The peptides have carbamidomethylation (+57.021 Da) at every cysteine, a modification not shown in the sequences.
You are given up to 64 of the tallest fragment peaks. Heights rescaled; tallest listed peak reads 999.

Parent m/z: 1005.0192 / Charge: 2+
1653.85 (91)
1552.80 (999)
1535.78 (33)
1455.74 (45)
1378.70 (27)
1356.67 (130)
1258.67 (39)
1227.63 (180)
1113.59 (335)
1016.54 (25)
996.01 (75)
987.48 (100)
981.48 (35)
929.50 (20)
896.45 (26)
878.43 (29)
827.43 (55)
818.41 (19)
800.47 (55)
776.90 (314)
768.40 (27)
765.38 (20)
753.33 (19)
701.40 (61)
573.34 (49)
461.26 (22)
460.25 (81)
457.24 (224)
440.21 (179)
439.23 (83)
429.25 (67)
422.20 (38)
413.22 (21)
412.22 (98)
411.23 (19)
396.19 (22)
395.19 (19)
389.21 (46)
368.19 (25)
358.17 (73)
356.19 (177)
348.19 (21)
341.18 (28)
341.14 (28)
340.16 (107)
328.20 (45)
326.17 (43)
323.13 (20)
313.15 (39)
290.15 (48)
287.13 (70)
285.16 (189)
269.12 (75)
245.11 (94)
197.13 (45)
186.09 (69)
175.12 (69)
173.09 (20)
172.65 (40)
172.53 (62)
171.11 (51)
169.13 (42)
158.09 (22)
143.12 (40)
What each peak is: 175.12 is y1 +R | 290.15 is y2 +D | 389.21 is y3 +V | 460.25 is y4 +A | 573.34 is y5 +L | 701.40 is y6 +Q | 800.47 is y7 +V | 929.50 is y8 +E | 1016.54 is y9 +S | 1113.59 is y10 +P | 1227.63 is y11 +N | 1356.67 is y12 +E | 1455.74 is y13 +V | 1552.80 is y14 +P | 776.90 is y14^2+ | 1653.85 is y15 +T | 827.43 is y15^2+ | 171.11 is b2 +AV | 285.16 is b3 +N | 356.19 is b4 +A | 457.24 is b5 +T | 896.45 is b9 | 158.09 is y1-NH3 | 1535.78 is y14-NH3 | 439.23 is b5-H2O | 440.21 is b5-NH3 | 765.38 is b8-NH3 | 143.12 is a2 | 328.20 is a4 | 429.25 is a5 | 996.01 is parent-H2O^2+ | 169.13 is PV-CO internal | 186.09 is NA internal | 197.13 is PV internal | 269.12 is NAT-H2O internal | 287.13 is NAT internal | 323.13 is ENP-H2O internal | 326.17 is PVE internal | 341.14 is ENP internal
Interpretation: AVNATPVENPSEVQLAVDR
Match confidence: firm
Modifications: none | Elemental formula: C85H141N25O31 | Intensity explained: 80% | Backbone bonds with an ion: 17 of 18 | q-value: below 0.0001

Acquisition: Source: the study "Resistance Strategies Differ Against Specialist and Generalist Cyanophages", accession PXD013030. Conditions of this sample: organism: Synechococcus; treatment: cyanophage infection. The proteins had been digested by trypsin. Which instrument and fragmentation? Q Exactive and HCD.